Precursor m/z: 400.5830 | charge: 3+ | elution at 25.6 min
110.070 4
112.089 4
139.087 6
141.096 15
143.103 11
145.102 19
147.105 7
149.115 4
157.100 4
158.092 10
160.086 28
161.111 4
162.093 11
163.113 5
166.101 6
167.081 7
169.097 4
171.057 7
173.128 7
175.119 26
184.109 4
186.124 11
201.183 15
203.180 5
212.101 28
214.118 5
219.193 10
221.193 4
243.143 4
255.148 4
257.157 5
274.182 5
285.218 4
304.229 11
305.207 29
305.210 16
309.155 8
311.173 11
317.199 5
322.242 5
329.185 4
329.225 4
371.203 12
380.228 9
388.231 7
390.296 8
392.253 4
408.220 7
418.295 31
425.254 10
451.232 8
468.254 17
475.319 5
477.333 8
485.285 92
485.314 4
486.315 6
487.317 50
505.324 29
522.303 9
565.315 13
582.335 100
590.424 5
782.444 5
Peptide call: (itraq8)-LSLPPNVR (firm, 99%)
Modified residues: an iTRAQ 8-plex tag on the N-terminus | Calculated monoisotopic mass: 1198.7341 Da | Bonds covered: 7 of 7 | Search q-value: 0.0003 | Protein: Cytoplasmic dynein 1 heavy chain 1 (Dync1h1, Q9JHU4) | Measured neutral mass: 1198.727 Da
Annotated peaks: 158.092 (y_1-NH3) | 175.119 (y_1) | 186.124 (internal NV-CO) | 212.101 (internal PN) | 214.118 (internal NV) | 243.143 (y_4 2+) | 257.157 (y_2-NH3) | 274.182 (y_2) | 305.210 (tag ion) | 309.155 (internal PPN) | 371.203 (y_3-NH3) | 388.231 (y_3) | 390.296 (a_1) | 408.220 (internal PPNV) | 418.295 (b_1) | 468.254 (y_4-NH3) | 477.333 (a_2) | 485.285 (y_4) | 487.317 (b_2-H2O) | 505.324 (b_2) | 565.315 (y_5-NH3) | 582.335 (y_5) | 590.424 (a_3) | 782.444 (y_7)

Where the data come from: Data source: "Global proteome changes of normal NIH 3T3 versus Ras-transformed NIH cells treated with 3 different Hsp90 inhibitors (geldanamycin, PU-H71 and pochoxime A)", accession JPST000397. Source organism: Mus musculus. Conditions of this sample: material: cultured fibroblast cells; time: 24 h treatment; medium: DMEM with 10% fetal bovine serum; mixed in run: normal NIH-3T3 and Ras-transformed NIH-3T3 cells treated with vehicle (DMSO), geldanamycin, PU-H71 or pochoxime A. Protein digestion was performed with trypsin. The experiment used TripleTOF 5600 as its mass spectrometer.